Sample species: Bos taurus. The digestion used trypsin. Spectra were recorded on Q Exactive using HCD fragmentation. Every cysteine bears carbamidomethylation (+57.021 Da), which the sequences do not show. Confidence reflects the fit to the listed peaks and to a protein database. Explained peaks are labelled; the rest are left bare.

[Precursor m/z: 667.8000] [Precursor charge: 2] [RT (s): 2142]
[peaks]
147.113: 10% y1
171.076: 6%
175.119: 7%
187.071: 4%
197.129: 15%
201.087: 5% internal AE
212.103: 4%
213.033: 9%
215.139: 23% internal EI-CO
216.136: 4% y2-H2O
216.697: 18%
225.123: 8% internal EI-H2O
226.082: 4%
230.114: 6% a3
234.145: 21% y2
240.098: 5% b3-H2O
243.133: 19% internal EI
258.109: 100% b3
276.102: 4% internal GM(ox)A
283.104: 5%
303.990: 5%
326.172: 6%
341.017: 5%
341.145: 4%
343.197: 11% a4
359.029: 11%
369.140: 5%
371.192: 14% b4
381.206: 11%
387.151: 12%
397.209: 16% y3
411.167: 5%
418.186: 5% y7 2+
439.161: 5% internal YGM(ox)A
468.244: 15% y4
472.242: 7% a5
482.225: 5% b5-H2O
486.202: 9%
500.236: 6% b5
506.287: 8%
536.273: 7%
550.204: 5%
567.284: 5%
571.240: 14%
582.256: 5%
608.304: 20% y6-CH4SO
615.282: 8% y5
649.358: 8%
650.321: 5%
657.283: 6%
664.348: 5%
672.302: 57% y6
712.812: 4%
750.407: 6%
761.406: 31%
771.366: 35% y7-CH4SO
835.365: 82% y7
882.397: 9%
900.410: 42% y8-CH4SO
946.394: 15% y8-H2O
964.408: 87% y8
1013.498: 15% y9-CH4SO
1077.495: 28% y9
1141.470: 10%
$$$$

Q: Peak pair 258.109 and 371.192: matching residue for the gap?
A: The difference is 113.083, which corresponds to leucine or isoleucine (L/I), residue mass 113.084.

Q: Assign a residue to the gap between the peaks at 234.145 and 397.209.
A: They sit 163.064 apart, and that matches tyrosine (Y) (residue mass 163.063).

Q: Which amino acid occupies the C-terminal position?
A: That is lysine (K).

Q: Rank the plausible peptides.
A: GAEIEYGM(ox)AYSK - high

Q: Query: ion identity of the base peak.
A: m/z 258.109 represents b3, namely the first 3 residues (GAE), charge 1+.